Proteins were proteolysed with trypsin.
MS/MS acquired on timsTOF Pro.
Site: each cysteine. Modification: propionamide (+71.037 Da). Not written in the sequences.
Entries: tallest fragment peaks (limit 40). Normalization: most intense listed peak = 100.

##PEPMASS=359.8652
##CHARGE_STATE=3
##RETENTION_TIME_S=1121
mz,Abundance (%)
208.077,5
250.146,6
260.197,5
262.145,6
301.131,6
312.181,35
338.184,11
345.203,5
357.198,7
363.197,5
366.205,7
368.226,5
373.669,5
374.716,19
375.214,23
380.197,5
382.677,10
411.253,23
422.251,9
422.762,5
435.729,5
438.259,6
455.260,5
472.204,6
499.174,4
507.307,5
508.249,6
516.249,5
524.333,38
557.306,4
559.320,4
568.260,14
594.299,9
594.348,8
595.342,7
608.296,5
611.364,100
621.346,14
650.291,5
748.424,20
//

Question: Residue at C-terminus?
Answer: Arginine, written R.

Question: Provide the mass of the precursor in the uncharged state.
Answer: By the relation M = (m/z − 1.00728) × 3, M is 1076.574 Da.

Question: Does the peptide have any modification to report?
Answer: No.

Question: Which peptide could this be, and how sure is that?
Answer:
1. SEIHSLVHR (confidence 99%)

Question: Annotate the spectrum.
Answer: [(312.181, "y2"), (411.253, "y3"), (524.333, "y4"), (611.364, "y5"), (748.424, "y6"), (374.716, "y6++"), (250.146, "y6+++"), (507.307, "y4-NH3"), (366.205, "y6-NH3++"), (422.251, "y7-H2O++"), (338.184, "int IHS"), (380.197, "int EIH")]